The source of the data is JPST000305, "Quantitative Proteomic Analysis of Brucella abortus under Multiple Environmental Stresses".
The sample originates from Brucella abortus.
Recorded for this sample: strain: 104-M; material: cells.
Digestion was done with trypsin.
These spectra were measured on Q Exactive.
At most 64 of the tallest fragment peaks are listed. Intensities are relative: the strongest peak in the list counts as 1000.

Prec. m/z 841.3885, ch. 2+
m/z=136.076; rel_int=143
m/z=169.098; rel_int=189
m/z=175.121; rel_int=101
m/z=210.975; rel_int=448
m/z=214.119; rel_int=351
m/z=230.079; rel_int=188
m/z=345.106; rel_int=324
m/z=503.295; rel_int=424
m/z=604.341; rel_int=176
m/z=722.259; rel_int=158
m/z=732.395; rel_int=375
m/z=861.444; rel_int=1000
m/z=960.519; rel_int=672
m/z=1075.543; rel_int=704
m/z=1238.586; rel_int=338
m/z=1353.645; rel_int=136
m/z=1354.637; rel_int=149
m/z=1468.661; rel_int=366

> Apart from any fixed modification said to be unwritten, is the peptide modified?
None to report.

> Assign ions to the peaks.
175.121	y1 +R
503.295	y5
604.341	y6 +T
732.395	y7 +Q
861.444	y8 +E
960.519	y9 +V
1075.543	y10 +D
1238.586	y11 +Y
1353.645	y12 +D
1468.661	y13 +D
214.119	b2 +VN
722.259	b6
230.079	internal ND
345.106	internal NDD
136.076	Imm-Y
1354.637	y12 isotope

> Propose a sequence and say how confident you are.
VNDDYDVEQTGGTIR
Est. probability: 99%

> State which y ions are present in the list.
y1, y5, y6, y7, y8, y9, y10, y11, y12 and y13.